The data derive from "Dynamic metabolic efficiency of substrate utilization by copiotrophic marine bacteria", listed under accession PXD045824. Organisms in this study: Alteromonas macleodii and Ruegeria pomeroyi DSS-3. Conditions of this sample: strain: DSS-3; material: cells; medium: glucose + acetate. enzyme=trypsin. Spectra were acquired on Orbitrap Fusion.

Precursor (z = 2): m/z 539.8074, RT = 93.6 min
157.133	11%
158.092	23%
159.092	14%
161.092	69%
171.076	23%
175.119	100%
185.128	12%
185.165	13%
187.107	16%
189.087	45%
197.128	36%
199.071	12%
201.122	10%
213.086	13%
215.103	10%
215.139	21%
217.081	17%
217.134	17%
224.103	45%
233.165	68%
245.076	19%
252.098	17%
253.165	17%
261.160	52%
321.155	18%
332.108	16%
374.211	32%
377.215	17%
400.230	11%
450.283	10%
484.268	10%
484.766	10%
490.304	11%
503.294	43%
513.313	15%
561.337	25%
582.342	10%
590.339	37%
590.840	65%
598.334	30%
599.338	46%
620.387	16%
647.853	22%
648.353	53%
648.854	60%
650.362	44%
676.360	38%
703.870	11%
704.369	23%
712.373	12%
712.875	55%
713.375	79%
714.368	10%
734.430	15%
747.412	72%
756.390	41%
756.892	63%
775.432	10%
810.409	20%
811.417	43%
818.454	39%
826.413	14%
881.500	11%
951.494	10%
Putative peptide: LFAPFGTVAR [0.99]
Modifications: none | Formula: C52H79N13O12 | Backbone bonds with an ion: 5 of 9 | Protein: Glycolate oxidase, GlcE subunit (glcE, Q5LMT3) | Organism: Ruegeria pomeroyi | Stretches of unproven order: L1-F2, G6-A9
Fragment ions: 175.12 [y1], 503.29 [y5], 650.36 [y6], 747.41 [y7], 374.21 [y7^2], 818.45 [y8], 261.16 [b2], 158.09 [y1-NH3], 233.17 [a2]